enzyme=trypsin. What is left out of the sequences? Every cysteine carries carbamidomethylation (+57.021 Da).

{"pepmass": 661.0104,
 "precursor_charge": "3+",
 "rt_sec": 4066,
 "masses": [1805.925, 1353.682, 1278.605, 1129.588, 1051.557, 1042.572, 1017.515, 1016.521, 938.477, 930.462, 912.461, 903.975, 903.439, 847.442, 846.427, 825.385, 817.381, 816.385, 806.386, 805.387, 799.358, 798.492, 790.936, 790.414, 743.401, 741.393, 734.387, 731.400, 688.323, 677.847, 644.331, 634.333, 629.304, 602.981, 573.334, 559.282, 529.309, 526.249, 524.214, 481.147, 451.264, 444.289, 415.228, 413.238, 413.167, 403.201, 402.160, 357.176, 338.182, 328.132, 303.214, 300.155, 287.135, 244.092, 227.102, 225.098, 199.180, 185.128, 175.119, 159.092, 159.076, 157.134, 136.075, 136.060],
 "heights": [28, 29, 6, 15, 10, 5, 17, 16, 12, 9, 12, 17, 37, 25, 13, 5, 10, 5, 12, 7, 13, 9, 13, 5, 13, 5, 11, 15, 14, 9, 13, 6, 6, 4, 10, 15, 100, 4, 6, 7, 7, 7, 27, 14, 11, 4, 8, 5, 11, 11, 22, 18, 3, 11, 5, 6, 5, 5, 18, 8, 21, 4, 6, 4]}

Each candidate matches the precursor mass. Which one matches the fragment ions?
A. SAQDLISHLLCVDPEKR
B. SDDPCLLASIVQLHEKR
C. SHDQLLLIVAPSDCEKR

Option A.

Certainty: 0.99
Peak identities:
175.12 y1
303.21 y2
529.31 y4
644.33 y5
743.40 y6
903.44 y7
1016.52 y8
1129.59 y9
1353.68 y11
159.08 b2
287.14 b3
402.16 b4
415.23 y3-NH3
1805.93 y15-NH3
938.48 y16-H2O++
225.10 internal SH
227.10 internal PE
244.09 internal QD
338.18 internal ISH
357.18 internal QDL
451.26 internal LISH
Likely co-fragmented peptide: IGELLPEGELLQEGSPGNK (3+), giving b3 300.16, b4 413.24, y6 559.28, y7 688.32, y8 816.39